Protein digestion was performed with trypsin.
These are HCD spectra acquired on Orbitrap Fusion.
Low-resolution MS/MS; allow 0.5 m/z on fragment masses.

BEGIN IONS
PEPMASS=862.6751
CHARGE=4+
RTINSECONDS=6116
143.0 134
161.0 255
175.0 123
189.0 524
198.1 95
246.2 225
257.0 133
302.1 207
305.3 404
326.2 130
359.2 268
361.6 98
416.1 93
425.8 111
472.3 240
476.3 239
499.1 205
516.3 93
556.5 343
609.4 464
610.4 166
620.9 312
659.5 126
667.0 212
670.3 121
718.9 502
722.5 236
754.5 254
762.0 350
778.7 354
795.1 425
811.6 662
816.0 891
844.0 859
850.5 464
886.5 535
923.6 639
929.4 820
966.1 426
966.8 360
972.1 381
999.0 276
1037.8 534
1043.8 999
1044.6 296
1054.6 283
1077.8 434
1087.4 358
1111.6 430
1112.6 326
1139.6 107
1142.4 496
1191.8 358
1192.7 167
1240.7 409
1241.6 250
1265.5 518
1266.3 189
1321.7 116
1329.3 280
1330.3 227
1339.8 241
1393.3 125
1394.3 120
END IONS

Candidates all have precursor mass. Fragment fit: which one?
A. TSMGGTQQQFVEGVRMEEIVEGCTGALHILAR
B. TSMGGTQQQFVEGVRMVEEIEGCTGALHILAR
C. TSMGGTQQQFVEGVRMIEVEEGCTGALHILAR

Answer: A
Matches among the b and y ions: 35 for A, 33 for B and 33 for C.

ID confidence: confident, 99%
Peak annotations: 161.0 = a2+, 175.0 = y1+, 189.0 = b2+, 246.2 = y2+, 302.1 = b3-H2O+, 305.3 = y5++, 359.2 = y3+, 416.1 = b5-H2O+, 425.8 = y8++, 472.3 = y4+, 476.3 = y9++, 556.5 = y11++, 609.4 = y5+, 610.4 = y5+ isotope, 620.9 = y12++, 667.0 = y18+++, 670.3 = y13++, 718.9 = y20+++, 722.5 = y6+, 762.0 = y21+++, 844.0 = y23+++, 850.5 = y8+, 886.5 = y24+++, 929.4 = y25+++, 972.1 = y26+++, 1043.8 = y29+++, 1054.6 = y10+, 1077.8 = y20++, 1087.4 = y30+++, 1111.6 = y11+, 1112.6 = y11+ isotope, 1142.4 = y21++, 1191.8 = y22++, 1240.7 = y12+, 1241.6 = y12+ isotope, 1265.5 = y23++, 1321.7 = y13-H2O+, 1329.3 = y24++, 1339.8 = y13+, 1393.3 = y25++